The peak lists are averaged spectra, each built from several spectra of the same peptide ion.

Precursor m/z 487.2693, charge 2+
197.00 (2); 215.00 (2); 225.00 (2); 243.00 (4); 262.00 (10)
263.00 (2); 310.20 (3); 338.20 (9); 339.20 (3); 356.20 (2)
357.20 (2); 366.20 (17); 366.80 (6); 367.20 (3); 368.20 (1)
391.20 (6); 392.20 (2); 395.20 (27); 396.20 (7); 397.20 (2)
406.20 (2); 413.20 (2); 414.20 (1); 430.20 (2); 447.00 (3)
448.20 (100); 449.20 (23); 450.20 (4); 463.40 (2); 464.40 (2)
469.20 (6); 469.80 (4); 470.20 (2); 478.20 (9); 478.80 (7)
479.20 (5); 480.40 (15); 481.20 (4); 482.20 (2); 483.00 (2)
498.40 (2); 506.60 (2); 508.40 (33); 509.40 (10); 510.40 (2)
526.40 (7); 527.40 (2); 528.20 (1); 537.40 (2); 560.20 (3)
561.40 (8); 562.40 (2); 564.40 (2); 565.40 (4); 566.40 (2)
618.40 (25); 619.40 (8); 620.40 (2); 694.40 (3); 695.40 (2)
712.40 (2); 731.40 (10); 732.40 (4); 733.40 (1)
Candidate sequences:
- ELLGLGESR, 0.99
Mods: none
Formula: C41H72N12O15
Calculated mass: 972.5240 Da
Intensity explained: 76%
Backbone bonds with an ion: 6 of 8
Order taken from the database: E1-L2, S8-R9
What each peak is: 243.00 b2; 262.00 y2; 338.20 b3-H2O; 356.20 b3; 366.20 y7++; 391.20 y3; 392.20 y3 isotope; 395.20 b4-H2O; 396.20 b4-H2O isotope; 430.20 y4-H2O; 448.20 y4; 449.20 y4 isotope; 478.20 precursor-H2O++; 508.40 b5-H2O; 509.40 b5-H2O isotope; 526.40 b5; 527.40 b5 isotope; 561.40 y5; 562.40 y5 isotope; 565.40 b6-H2O; 566.40 b6-H2O isotope; 618.40 y6; 619.40 y6 isotope; 694.40 b7-H2O; 712.40 b7; 731.40 y7; 732.40 y7 isotope

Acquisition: The sample analysed here came from Danio rerio. Precursor fragmentation: CID. Expect fragment mass errors of up to 0.5 m/z.